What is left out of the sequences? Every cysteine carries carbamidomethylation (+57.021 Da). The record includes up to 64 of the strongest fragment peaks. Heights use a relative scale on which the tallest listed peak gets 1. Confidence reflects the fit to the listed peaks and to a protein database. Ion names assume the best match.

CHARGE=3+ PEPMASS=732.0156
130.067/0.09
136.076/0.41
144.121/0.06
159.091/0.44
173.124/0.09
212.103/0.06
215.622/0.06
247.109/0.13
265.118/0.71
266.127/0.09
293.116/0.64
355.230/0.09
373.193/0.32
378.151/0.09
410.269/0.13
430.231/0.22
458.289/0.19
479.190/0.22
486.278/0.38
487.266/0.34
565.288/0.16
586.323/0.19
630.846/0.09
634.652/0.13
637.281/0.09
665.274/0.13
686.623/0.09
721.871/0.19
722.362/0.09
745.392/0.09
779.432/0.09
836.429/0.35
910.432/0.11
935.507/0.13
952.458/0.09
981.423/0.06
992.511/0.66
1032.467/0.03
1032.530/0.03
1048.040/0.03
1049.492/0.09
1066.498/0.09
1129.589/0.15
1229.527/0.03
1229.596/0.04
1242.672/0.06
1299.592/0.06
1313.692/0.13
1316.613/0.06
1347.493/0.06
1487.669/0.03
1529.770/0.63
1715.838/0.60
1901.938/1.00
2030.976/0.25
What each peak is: 215.622 [y4²⁺], 487.266 [y5 +G], 586.323 [y6 +V], 836.429 [y8 +SY], 935.507 [y9 +V], 992.511 [y10 +G], 1129.589 [y11 +H], 565.288 [y11²⁺], 1242.672 [y12 +L], 1313.692 [y13 +A], 721.871 [y14²⁺ +E], 1529.770 [y15 +S], 1715.838 [y16 +W], 1901.938 [y17 +W], 634.652 [y17³⁺], 2030.976 [y18 +E], 293.116 [b2 +YE], 479.190 [b3 +W], 665.274 [b4 +W], 265.118 [a2], 637.281 [a4], 212.103 [int. GPG], 136.076 [Y immonium], 159.091 [W immonium]
What it could be: {"YEWWSEALHGVSYVGPGTR": "99%"}
Modifications: none
Chemical formula: C102H140N26O29
Explained intensity: 71%
Observed mass: 2193.025 Da
Order taken from the database: S12-Y13, P16-R19

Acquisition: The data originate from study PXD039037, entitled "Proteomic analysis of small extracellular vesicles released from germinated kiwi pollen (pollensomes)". Organism(s): Actinidia chinensis. Sample conditions: material: extracellular vesicles from pollen; treatment: germinated pollen; medium: germination medium (10% sucrose, boric acid, calcium nitrate). Peptides were produced with trypsin as the protease. The mass spectrometer used for acquisition was TripleTOF 6600.